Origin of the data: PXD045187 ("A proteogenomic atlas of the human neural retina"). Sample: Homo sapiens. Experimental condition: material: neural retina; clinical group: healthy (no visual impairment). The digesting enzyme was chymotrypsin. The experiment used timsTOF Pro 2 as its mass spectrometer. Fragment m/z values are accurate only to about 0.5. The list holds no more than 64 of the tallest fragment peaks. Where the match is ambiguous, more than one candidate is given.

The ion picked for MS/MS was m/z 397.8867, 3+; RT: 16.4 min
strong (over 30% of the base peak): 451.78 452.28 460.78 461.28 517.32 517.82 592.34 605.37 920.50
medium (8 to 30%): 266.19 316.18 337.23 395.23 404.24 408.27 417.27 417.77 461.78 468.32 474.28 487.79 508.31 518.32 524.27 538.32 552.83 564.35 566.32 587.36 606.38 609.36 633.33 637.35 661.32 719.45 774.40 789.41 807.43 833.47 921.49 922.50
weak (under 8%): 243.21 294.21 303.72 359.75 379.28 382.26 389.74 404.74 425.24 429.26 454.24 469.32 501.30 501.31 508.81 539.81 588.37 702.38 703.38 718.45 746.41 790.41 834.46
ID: SALSDLHAHKL
Confidence in the match: secure
Close rivals: -
PTMs: none
Theoretical neutral mass: 1190.6408 Da
Bond coverage: 7 of 10
Taxon: Homo sapiens
Observed mass: 1190.638 Da
Ion assignments: {"y4": 468.32, "y5": 605.37, "y6": 718.45, "y6²⁺": 359.75, "y7": 833.47, "y7²⁺": 417.27, "y8": 920.50, "y8²⁺": 460.78, "y9²⁺": 517.32, "y10²⁺": 552.83, "b5": 474.28, "b6": 587.36, "y2-NH3": 243.21, "y3-H2O": 379.28, "y7-H2O²⁺": 408.27, "y8-H2O²⁺": 451.78, "y9-H2O²⁺": 508.31, "y4 isotope": 469.32, "y5 isotope": 606.38, "y7 isotope": 834.46, "y8 isotope": 921.49}